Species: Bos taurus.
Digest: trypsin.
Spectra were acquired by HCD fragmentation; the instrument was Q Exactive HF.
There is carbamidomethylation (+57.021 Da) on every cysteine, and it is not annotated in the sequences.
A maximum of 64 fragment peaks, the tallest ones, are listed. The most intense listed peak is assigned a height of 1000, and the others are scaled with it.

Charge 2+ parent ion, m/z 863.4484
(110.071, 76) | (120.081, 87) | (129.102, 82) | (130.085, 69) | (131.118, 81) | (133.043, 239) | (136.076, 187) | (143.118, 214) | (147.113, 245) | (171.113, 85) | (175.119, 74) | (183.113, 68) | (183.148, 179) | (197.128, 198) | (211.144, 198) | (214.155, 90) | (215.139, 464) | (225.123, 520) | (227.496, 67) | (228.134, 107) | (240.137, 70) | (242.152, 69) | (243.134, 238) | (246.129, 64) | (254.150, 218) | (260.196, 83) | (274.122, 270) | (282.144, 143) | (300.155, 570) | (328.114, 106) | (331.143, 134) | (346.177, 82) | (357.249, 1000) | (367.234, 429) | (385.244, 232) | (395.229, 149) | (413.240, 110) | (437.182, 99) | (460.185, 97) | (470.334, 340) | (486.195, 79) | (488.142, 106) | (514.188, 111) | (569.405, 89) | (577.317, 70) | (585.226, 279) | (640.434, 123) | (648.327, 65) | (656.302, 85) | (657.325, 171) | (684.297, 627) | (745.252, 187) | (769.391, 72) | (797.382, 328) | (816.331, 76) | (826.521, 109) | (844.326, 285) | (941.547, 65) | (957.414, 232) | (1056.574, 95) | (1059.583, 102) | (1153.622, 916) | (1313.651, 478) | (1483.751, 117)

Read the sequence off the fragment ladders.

With m/z 863.4484 and charge 2+, the precursor has a neutral mass of 1724.882 Da.

y series (read from the C-terminus; start 19.018, water plus a proton):
y1 147.113: +128.095 = K
y2 260.196: +113.083 = L/I
y3 357.249: +97.053 = P
y4 470.334: +113.085 = L/I
y5 569.405: +99.071 = V
y6 640.434: +71.029 = A
y7 826.521: +186.087 = W
y8 941.547: +115.026 = D
y9 1056.574: +115.027 = D
y10 1153.622: +97.048 = P
y11 1313.651: +160.029 = C(+57.02)
y13 1483.751: +170.100 = perhaps A + V, or G + L/I (order unknown)
End of the y ladder to MH+: 242.14 = perhaps E + L/I, or K + N (order unknown)

b ladder from the N-terminus, baseline proton = 1.007:
b2 243.134: +242.127 = perhaps E + L/I, or K + N (order unknown)
b3 300.155: +57.021 = G
b4 413.240: +113.085 = L/I

Partial sequence: [242.127]GLCPDDWAVLPLK. L is written for L/I.

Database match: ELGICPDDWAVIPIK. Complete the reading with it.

EL weighs 242.127, for the gap of 242.127.
Whole peptide: calculated 1724.881 Da, measured 1724.882.

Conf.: 99%
Matched peaks: 129.10 is y1-H2O, 130.09 is y1-NH3, 133.04 is Imm-C(cam), 143.12 is int. LG-CO, 147.11 is y1, 171.11 is int. LG, 183.15 is int. IP-CO, 211.14 is int. IP, 215.14 is a2, 225.12 is b2-H2O, 243.13 is b2, 246.13 is int. IC-CO, 260.20 is y2, 274.12 is int. IC, 282.14 is b3-H2O, 300.16 is b3, 328.11 is int. PDD, 331.14 is int. GIC, 357.25 is y3, 385.24 is a4, 395.23 is b4-H2O, 413.24 is b4, 470.33 is y4, 488.14 is int. CPDD, 569.41 is y5, 577.32 is y10^2+, 585.23 is int. PDDWA, 640.43 is y6, 648.33 is y11-H2O^2+, 657.33 is y11^2+, 684.30 is int. PDDWAV, 826.52 is y7, 941.55 is y8, 1056.57 is y9, 1153.62 is y10, 1313.65 is y11, 1483.75 is y13